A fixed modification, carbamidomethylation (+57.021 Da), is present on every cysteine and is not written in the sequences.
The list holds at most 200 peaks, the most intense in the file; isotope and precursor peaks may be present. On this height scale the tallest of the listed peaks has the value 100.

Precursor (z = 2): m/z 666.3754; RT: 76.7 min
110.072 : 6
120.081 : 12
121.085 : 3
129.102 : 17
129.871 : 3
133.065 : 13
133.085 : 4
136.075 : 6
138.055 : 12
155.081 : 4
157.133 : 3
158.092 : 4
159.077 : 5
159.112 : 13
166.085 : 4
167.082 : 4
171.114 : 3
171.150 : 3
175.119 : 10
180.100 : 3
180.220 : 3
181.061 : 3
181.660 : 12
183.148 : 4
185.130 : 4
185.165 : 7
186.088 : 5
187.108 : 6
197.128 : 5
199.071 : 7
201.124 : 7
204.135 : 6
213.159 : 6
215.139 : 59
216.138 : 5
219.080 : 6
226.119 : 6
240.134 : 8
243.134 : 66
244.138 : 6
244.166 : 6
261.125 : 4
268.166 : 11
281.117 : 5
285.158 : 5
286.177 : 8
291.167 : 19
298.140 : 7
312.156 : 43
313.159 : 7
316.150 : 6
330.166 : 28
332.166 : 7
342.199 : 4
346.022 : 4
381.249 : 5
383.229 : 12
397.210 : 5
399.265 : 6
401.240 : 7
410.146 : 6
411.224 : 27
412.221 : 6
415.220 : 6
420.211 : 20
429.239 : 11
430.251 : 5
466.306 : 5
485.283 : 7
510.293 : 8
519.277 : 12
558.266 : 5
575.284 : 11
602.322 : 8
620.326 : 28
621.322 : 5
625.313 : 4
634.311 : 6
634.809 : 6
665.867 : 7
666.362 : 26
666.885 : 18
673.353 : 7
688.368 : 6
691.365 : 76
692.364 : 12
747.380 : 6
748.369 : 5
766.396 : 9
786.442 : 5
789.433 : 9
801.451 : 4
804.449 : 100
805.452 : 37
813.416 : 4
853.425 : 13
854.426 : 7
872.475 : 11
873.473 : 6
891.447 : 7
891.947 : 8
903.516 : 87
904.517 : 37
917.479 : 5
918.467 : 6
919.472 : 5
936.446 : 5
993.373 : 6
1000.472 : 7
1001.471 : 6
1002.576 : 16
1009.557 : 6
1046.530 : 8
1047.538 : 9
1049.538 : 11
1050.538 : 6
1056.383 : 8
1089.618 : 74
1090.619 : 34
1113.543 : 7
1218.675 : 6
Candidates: {"LESVVIATVESGK": 0.99}
PTMs: none
Chemical formula: C58H102N14O21
Monoisotopic mass: 1330.7344 Da
Mass error: +1.4 ppm
Bond coverage: 10 of 12
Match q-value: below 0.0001
Protein: Isocitrate dehydrogenase [NADP] 1 (icd-1, P9WKL1)
Position in protein: 362-374
Organism: Mycobacterium tuberculosis
Observed mass: 1330.736 Da
Residues the ladder does not order: L1-E2, G12-K13
Fragment ions: 129.102 (y1-H2O); 157.133 (int(IA-CO)); 185.130 (int(IA)); 185.165 (int(VI-CO)); 187.108 (y2-NH3); 201.124 (int(TV)); 204.135 (y2); 213.159 (int(VI)); 215.139 (a2); 243.134 (b2); 244.138 (b2 M+1); 268.166 (int(SVV-H2O)); 286.177 (int(SVV)); 291.167 (y3); 298.140 (int(ESV-H2O)); 312.156 (b3-H2O); 313.159 (b3-H2O M+1); 316.150 (int(ESV)); 330.166 (b3); 401.240 (a4); 411.224 (b4-H2O); 415.220 (int(ESVV)); 420.211 (y4); 429.239 (b4); 510.293 (b5-H2O); 519.277 (y5); 602.322 (y6-H2O); 620.326 (y6); 673.353 (y7-H2O); 691.365 (y7); 692.364 (y7 M+1); 786.442 (y8-H2O); 804.449 (y8); 805.452 (y8 M+1); 903.516 (y9); 904.517 (y9 M+1); 1002.576 (y10); 1089.618 (y11); 1090.619 (y11 M+1)

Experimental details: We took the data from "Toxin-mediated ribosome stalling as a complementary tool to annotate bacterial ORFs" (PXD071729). The sample was sourced from Mycobacterium tuberculosis H37Rv. Proteins were digested with trypsin. What were the spectra measured on? Orbitrap Eclipse.